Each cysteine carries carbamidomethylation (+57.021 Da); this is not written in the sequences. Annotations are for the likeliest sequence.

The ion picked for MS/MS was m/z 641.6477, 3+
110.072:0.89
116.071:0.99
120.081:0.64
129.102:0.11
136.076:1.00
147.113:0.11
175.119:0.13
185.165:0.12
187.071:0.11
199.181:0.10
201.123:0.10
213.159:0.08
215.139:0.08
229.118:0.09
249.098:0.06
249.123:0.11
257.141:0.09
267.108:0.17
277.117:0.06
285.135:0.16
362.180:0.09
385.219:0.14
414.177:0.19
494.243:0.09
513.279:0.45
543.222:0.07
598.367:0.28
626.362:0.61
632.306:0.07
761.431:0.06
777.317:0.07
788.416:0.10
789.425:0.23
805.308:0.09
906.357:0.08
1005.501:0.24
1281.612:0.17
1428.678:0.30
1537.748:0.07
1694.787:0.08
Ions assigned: H immonium at 110.07, y1 at 116.07, b2-NH3 2+ at 120.08, Y immonium at 136.08, int(VE-CO) at 201.12, int(VE) at 229.12, int(HE-H2O) at 249.10, int(FE-CO) at 249.12, b4 2+ at 257.14, int(HE) at 267.11, int(FE) at 277.12, int(FH) at 285.14, b3 at 385.22, int(EFH) at 414.18, b8-H2O 2+ at 494.24, b4 at 513.28, int(EFHE) at 543.22, a5 at 598.37, b5 at 626.36, b10-H2O 2+ at 632.31, a6 at 761.43, b6 at 789.43, b8 at 1005.50, b10 at 1281.61, b11 at 1428.68, b13 at 1694.79
Best match: RVEQLYTDFEFHELP (confidence 0.99)
Modifications: none
Calculated monoisotopic mass: 1921.9210 Da
Precursor error: +0.1 ppm
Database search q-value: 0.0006
Protein: Ceramide-1-phosphate transfer protein (LOC118266391, A0A9R0D032)
Protein's organism: Spodoptera frugiperda
Order not shown by the fragments: R1-E3, T7-D8, F9-E10, H12-E13

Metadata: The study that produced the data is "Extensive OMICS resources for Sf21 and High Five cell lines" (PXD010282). Organisms in this study: Spodoptera frugiperda and Trichoplusia ni. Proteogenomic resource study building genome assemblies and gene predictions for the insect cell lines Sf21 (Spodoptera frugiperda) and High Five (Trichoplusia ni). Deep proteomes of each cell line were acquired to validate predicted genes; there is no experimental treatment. Experimental condition: strain: Sf21; material: cells; extract: tryptic peptides, high pH reversed-phase prefractionated; method: MaxQuant Andromeda peak list, HCD FTMS. Peptides were produced with trypsin as the protease. Peaks come from MaxQuant's processed lists, in which most multiply charged fragments are given as 1+.